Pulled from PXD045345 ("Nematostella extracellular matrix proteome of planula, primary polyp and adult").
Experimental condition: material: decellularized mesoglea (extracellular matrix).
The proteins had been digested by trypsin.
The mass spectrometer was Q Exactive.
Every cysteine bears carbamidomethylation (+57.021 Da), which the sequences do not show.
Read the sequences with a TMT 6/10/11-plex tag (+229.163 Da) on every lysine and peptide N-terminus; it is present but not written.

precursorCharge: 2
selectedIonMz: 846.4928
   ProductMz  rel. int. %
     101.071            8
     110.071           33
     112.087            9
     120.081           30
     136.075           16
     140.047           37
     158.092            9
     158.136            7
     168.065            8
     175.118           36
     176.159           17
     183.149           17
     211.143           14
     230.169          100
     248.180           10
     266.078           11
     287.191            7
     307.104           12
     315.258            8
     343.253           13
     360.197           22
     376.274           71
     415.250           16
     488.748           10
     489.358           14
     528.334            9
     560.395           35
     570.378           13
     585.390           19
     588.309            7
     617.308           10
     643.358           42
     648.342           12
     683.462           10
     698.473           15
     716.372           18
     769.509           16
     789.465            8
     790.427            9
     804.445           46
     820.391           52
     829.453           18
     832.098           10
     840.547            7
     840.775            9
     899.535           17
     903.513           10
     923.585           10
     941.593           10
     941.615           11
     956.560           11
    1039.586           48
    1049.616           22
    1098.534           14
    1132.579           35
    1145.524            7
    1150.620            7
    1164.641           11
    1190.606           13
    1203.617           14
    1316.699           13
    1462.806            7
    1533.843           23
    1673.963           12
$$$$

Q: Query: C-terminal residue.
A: Lysine, written K.

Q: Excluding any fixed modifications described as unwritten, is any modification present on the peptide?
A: None.

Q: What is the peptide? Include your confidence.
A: GQIDFLNDAIK
Match probability: 0.99

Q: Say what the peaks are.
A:
101.071,imm Q
120.081,imm F
230.169,whole tag
287.191,b1+
376.274,y1+
415.250,b2+
489.358,y2+
528.334,b3+
560.395,y3+
643.358,b4+
789.465,y5+
790.427,b5+
903.513,b6+
1049.616,y7+
1132.579,b8+
1164.641,y8+
1203.617,b9+
1316.699,b10+